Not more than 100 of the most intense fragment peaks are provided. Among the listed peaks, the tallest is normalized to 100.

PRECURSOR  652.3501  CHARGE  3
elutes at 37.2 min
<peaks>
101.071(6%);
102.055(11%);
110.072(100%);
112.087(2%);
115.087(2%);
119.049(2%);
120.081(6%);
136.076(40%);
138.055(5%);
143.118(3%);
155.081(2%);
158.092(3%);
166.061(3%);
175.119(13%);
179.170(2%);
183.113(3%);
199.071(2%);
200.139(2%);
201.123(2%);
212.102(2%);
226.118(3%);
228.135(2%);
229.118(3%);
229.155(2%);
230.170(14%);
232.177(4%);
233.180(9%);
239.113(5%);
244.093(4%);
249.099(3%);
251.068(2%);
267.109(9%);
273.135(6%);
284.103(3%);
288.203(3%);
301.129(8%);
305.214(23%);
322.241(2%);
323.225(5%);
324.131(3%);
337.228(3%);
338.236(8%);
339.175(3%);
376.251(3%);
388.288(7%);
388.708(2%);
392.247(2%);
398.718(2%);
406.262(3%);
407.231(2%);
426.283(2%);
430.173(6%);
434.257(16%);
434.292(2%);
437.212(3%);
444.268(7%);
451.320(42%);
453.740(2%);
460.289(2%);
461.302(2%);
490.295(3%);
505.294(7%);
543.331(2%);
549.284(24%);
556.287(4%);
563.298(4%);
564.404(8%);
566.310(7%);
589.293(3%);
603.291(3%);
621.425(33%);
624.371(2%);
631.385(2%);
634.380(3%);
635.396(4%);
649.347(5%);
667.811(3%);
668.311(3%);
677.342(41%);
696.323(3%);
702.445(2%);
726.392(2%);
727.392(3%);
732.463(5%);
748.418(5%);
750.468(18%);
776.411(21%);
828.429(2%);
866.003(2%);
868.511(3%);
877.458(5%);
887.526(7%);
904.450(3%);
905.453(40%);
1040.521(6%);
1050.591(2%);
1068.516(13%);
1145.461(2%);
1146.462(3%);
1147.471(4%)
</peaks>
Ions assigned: 101.071 -> immonium Q, 102.055 -> immonium E, 110.072 -> immonium H, 136.076 -> immonium Y, 200.139 -> internal QV-CO, 201.123 -> internal VE-CO, 228.135 -> internal QV, 229.118 -> internal VE, 239.113 -> internal HE-CO, 244.093 -> internal DQ, 249.099 -> internal HE-H2O, 267.109 -> internal HE, 273.135 -> internal YH-CO, 301.129 -> internal YH, 305.214 -> whole tag, 324.131 -> internal HEG, 406.262 -> a1+, 430.173 -> internal EYH, 434.257 -> b1+, 434.292 -> y1-NH3+, 437.212 -> internal HEGL, 444.268 -> y5++, 451.320 -> y1+, 549.284 -> b2+, 564.404 -> y2+, 603.291 -> b7++, 621.425 -> y3+, 649.347 -> a3+, 667.811 -> b8++, 668.311 -> b8++ isotope, 677.342 -> b3+, 696.323 -> b9++, 732.463 -> y4-H2O+, 748.418 -> a4+, 750.468 -> y4+, 776.411 -> b4+, 877.458 -> a5+, 887.526 -> y5+, 905.453 -> b5+, 1040.521 -> a6+, 1050.591 -> y6+, 1068.516 -> b6+
Candidate peptides:
1. [TMTpro]-EDQVEYHEGLK[TMTpro] (0.99)
Molecular formula: C74[13C]14H137N17[15N]4O28
Monoisotopic mass: 1954.0293 Da
Precursor error: -0.4 ppm
Share of listed intensity explained: 73%
Bond coverage: 10 of 10

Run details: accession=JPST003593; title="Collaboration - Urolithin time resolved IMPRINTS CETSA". The sample originates from Homo sapiens. Recorded for this sample: strain: HEK293; material: cells; fraction: 2. Proteolysis was carried out with trypsin. The fragmentation method was HCD, and the measurements were made on Q Exactive.